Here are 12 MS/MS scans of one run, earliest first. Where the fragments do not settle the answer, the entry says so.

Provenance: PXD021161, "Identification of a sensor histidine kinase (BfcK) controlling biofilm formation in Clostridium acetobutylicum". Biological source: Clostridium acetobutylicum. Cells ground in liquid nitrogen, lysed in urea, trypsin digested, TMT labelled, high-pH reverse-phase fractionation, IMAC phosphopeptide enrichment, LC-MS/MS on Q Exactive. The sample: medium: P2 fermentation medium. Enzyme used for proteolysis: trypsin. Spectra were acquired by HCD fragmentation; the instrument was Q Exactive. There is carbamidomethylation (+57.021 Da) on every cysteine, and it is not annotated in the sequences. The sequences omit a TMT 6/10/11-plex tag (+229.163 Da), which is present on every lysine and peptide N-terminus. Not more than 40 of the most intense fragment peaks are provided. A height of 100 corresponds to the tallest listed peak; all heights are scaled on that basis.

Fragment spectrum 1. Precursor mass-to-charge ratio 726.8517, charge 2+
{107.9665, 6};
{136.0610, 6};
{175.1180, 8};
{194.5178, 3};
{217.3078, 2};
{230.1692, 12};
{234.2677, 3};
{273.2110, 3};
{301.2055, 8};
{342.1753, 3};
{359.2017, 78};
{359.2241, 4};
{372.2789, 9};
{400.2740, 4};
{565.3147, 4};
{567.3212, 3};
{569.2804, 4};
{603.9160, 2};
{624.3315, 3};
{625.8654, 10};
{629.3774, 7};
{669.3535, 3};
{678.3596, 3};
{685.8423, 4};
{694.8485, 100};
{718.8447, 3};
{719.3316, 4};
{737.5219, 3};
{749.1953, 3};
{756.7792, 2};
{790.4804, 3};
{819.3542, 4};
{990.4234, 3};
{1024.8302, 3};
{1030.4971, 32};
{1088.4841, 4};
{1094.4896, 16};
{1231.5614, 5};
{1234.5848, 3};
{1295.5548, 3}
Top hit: AVGSM[Oxidation]GGSSDPSR - 50%
Annotation:
175.1180  y1 +R
359.2017  y3 +PS
301.2055  b1 +A
400.2740  b2 +V
1094.4896  b10
342.1753  y3-NH3
1088.4841  y12-CH4SO
1030.4971  b10-CH4SO
273.2110  a1
372.2789  a2
694.8485  precursor-CH4SO(2+)
230.1692  intact tag

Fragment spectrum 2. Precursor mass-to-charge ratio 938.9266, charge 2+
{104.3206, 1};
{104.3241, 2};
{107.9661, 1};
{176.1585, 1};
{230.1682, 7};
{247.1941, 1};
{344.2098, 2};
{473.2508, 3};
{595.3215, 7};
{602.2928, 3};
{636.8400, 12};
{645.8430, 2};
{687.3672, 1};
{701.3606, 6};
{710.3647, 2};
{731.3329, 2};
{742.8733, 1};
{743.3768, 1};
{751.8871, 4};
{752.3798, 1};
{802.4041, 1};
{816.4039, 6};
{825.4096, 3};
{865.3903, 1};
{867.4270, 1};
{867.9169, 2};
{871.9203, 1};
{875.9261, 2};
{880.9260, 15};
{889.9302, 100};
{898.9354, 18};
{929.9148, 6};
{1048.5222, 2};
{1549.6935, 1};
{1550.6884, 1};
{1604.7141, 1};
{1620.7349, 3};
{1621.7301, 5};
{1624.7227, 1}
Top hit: NEEETKT[Phospho]ETEE - 55%; NEEETKTET[Phospho]EE - 40%
Annotation for the leading candidate:
344.2098  b1 +N
473.2508  b2 +E
602.2928  b3 +E
731.3329  b4 +E
595.3215  b6(2+) +TK
865.3903  b10(2+)
1048.5222  y7-H3PO4
636.8400  b7-H3PO4(2+)
701.3606  b8-H3PO4(2+)
751.8871  b9-H3PO4(2+)
816.4039  b10-H3PO4(2+)
889.9302  precursor-H3PO4(2+)
929.9148  precursor-H2O(2+)
230.1682  intact tag

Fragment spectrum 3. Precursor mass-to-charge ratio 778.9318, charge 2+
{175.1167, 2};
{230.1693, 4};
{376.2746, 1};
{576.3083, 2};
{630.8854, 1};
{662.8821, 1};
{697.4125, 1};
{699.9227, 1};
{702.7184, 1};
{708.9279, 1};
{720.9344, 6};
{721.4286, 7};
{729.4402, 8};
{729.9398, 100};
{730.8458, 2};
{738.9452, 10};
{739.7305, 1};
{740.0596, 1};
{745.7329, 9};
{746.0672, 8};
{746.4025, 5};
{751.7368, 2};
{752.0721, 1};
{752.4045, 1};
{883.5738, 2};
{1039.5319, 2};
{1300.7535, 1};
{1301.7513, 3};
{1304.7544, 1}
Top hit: NKLS[Phospho]SAGVSR - 60%
Annotation:
175.1167  y1 +R
576.3083  y6
883.5738  b4-H3PO4
729.9398  precursor-H3PO4(2+)
230.1693  intact tag

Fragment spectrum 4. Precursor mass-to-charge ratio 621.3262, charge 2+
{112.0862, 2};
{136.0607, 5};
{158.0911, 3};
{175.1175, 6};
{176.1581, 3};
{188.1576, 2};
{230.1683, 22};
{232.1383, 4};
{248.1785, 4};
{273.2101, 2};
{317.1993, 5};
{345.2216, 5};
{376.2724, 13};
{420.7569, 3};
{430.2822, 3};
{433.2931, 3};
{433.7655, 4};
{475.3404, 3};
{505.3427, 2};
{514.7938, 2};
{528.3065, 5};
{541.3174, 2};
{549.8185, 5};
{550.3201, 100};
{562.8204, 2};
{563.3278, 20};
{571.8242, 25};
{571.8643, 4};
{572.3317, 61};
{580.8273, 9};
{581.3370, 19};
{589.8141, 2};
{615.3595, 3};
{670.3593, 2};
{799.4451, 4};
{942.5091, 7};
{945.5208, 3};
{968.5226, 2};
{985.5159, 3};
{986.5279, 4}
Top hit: SIGQTT[Phospho]LGR - 55%; SIGQT[Phospho]TLGR - 40%
Annotation for the leading candidate:
175.1175  y1 +R
232.1383  y2 +G
345.2216  y3 +L
317.1993  b1 +S
430.2822  b2 +I
615.3595  b4 +GQ
158.0911  y1-NH3
799.4451  b6-H3PO4
572.3317  precursor-H3PO4(2+)
112.0862  imm(R-NH3)
230.1683  intact tag

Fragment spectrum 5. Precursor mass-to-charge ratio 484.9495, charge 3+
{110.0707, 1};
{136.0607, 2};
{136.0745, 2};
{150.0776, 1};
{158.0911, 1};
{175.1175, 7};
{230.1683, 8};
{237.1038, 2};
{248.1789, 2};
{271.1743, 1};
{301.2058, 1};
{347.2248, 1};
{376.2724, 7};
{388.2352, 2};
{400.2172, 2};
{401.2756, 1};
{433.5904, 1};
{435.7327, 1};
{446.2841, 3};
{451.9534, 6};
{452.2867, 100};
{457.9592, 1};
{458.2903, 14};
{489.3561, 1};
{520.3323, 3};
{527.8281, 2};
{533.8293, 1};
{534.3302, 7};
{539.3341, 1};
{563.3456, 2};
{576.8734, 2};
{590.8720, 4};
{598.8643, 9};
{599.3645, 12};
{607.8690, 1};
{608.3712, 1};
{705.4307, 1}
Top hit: ASPS[Phospho]KGVIR - 80%; AS[Phospho]PSKGVIR - 20%
Annotation for the leading candidate:
175.1175  y1 +R
401.2756  y5(2+)
301.2058  b1 +A
388.2352  b2 +S
158.0911  y1-NH3
271.1743  y2-NH3
527.8281  y8-H3PO4(2+)
534.3302  b7-H3PO4(2+)
590.8720  b8-H3PO4(2+)
452.2867  precursor-H3PO4(3+)
230.1683  intact tag

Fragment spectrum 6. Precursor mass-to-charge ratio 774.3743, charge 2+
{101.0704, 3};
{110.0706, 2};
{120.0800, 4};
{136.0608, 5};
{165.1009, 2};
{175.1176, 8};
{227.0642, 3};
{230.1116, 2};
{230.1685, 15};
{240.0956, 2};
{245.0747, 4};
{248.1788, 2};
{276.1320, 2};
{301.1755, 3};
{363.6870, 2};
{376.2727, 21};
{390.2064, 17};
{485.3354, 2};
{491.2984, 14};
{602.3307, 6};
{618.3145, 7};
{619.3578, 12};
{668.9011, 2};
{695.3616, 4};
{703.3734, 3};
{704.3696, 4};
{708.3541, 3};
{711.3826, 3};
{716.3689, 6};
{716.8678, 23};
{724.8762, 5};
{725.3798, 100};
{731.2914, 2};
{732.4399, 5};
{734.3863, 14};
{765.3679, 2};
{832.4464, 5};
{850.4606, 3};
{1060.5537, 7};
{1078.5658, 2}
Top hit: VRYS[Phospho]DIDTNR - 90%
Annotation:
175.1176  y1 +R
390.2064  y3 +TN
618.3145  y5 +ID
485.3354  b2 +VR
832.4464  b5-H3PO4
1060.5537  b7-H3PO4
725.3798  precursor-H3PO4(2+)
765.3679  precursor-H2O(2+)
230.1685  intact tag

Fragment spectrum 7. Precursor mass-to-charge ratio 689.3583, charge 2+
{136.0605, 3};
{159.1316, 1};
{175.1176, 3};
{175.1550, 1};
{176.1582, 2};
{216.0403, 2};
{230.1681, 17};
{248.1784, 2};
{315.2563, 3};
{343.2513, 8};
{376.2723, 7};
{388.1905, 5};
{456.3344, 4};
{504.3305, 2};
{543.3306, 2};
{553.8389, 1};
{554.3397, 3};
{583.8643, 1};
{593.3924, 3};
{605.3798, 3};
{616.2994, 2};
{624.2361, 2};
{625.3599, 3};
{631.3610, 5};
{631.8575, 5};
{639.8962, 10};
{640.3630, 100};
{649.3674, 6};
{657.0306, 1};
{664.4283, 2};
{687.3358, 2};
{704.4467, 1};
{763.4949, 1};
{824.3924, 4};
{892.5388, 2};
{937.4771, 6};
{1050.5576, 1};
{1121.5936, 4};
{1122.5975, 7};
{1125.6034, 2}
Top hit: ILHAVES[Phospho]GSR - 65%; ILHAVESGS[Phospho]R - 35%
Annotation for the leading candidate:
175.1176  y1 +R
343.2513  b1 +I
456.3344  b2 +L
593.3924  b3 +H
664.4283  b4 +A
763.4949  b5 +V
892.5388  b6 +E
388.1905  y4-H3PO4
616.2994  y6-H3PO4
687.3358  y7-H3PO4
824.3924  y8-H3PO4
937.4771  y9-H3PO4
315.2563  a1
640.3630  precursor-H3PO4(2+)
230.1681  intact tag

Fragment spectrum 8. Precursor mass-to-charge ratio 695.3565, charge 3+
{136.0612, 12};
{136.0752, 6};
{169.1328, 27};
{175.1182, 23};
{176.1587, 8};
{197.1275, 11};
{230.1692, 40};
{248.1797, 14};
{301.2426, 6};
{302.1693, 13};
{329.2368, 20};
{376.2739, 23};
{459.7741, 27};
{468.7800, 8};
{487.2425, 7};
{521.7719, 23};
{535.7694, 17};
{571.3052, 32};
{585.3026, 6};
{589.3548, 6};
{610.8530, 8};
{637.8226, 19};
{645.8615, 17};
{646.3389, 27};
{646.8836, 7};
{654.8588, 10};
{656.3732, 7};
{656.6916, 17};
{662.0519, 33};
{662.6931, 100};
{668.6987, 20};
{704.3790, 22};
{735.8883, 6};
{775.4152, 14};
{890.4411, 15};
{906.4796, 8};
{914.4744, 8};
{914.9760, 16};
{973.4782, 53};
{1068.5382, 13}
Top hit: FKS[Phospho]DHTNEAILDR - 55%; FKSDHT[Phospho]NEAILDR - 10%
Annotation for the leading candidate:
175.1182  y1 +R
1068.5382  y9
914.4744  y8-NH3
459.7741  b4-H3PO4(2+)
735.8883  b9-H3PO4(2+)
906.4796  b12-H3PO4(2+)
662.6931  precursor-H3PO4(3+)
230.1692  intact tag

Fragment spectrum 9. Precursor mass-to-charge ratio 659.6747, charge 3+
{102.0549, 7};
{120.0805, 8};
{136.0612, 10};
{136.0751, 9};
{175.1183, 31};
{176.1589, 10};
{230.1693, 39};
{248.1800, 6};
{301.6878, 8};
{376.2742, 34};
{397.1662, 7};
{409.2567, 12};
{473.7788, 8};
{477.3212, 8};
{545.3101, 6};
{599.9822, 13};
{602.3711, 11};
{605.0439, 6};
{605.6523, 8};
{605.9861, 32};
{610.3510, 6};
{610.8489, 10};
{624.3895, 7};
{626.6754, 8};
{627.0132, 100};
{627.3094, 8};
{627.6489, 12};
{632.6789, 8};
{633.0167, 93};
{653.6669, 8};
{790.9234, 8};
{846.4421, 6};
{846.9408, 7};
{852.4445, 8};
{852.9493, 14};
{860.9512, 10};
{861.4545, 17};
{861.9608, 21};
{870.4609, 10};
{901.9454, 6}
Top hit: S[Phospho]AGLTYEEAVKDR - 70%; SAGLTY[Phospho]EEAVKDR - 10%; SAGLT[Phospho]YEEAVKDR - 5%
Annotation for the leading candidate:
175.1183  y1 +R
409.2567  y5(2+)
473.7788  y6(2+) +E
790.9234  y12(2+)
397.1662  b1 +S[Phospho]
901.9454  b12(2+)
627.0132  precursor-H3PO4(3+)
653.6669  precursor-H2O(3+)
102.0549  imm(E)
136.0751  imm(Y)
230.1693  intact tag

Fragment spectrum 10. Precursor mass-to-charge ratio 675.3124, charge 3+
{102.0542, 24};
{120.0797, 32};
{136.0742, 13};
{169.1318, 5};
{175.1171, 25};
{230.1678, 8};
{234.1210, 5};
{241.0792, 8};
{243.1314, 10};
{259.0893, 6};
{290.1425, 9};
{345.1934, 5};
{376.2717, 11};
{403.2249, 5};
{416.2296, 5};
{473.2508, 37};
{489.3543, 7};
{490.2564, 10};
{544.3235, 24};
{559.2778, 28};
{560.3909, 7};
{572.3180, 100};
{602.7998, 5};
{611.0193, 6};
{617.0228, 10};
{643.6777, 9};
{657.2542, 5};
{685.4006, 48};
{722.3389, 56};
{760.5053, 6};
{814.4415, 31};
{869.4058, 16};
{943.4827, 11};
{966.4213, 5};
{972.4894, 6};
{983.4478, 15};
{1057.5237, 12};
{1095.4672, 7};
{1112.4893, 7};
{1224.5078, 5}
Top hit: DAGVLEENFYS[Phospho]SLDR - 95%; DAGVLEENFYSS[Phospho]LDR - 5%
Annotation for the leading candidate:
175.1171  y1 +R
290.1425  y2 +D
403.2249  y3 +L
490.2564  y4 +S
657.2542  y5 +S[Phospho]
345.1934  b1 +D
416.2296  b2 +A
473.2508  b3 +G
572.3180  b4 +V
685.4006  b5 +L
814.4415  b6 +E
943.4827  b7 +E
1057.5237  b8 +N
559.2778  y5-H3PO4
722.3389  y6-H3PO4
869.4058  y7-H3PO4
983.4478  y8-H3PO4
1112.4893  y9-H3PO4
544.3235  a4
241.0792  EE-H2O internal
243.1314  LE internal
259.0893  EE internal
102.0542  imm(E)
120.0797  imm(F)
136.0742  imm(Y)
230.1678  intact tag

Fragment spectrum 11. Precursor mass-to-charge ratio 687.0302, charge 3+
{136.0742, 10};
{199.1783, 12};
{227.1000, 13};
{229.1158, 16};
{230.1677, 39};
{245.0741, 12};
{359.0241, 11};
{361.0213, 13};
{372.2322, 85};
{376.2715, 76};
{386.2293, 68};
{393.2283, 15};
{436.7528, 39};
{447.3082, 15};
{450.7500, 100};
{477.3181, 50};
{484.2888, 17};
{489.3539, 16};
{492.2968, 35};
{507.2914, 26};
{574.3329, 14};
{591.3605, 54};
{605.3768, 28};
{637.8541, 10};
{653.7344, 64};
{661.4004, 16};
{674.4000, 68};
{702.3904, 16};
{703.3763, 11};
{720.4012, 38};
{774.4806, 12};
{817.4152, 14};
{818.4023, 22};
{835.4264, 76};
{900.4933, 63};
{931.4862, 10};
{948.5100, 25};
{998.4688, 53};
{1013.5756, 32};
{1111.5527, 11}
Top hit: YVIS[Phospho]PELLDENTK - 99%
Annotation:
376.2715  y1 +K
477.3181  y2 +T
591.3605  y3 +N
720.4012  y4 +E
835.4264  y5 +D
948.5100  y6 +L
393.2283  b1 +Y
492.2968  b2 +V
605.3768  b3 +I
998.4688  b6 +S[Phospho]PE
1111.5527  b7 +L
574.3329  y3-NH3
702.3904  y4-H2O
703.3763  y4-NH3
817.4152  y5-H2O
818.4023  y5-NH3
931.4862  y6-NH3
674.4000  b4-H3PO4
900.4933  b6-H3PO4
1013.5756  b7-H3PO4
227.1000  PE internal
229.1158  LD internal
245.0741  DE internal
136.0742  imm(Y)
230.1677  intact tag

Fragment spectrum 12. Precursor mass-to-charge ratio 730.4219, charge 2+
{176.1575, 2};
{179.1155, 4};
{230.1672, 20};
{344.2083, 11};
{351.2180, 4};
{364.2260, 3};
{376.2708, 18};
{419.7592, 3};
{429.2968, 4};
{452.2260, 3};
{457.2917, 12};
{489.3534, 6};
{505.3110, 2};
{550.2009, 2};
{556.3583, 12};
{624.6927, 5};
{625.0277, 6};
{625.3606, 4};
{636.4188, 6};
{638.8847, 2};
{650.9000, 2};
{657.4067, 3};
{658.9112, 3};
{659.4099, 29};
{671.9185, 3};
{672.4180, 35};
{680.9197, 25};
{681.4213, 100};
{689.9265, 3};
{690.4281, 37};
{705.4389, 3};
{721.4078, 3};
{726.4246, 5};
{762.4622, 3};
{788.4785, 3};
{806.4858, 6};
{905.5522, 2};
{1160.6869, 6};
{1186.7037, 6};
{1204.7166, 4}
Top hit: NLVTS[Phospho]FLK - 95%
Annotation:
376.2708  y1 +K
489.3534  y2 +L
636.4188  y3 +F
344.2083  b1 +N
457.2917  b2 +L
556.3583  b3 +V
657.4067  b4 +T
705.4389  y4-H3PO4
806.4858  y5-H3PO4
905.5522  y6-H3PO4
726.4246  b5-H3PO4
429.2968  a2
681.4213  precursor-H3PO4(2+)
721.4078  precursor-H2O(2+)
230.1672  intact tag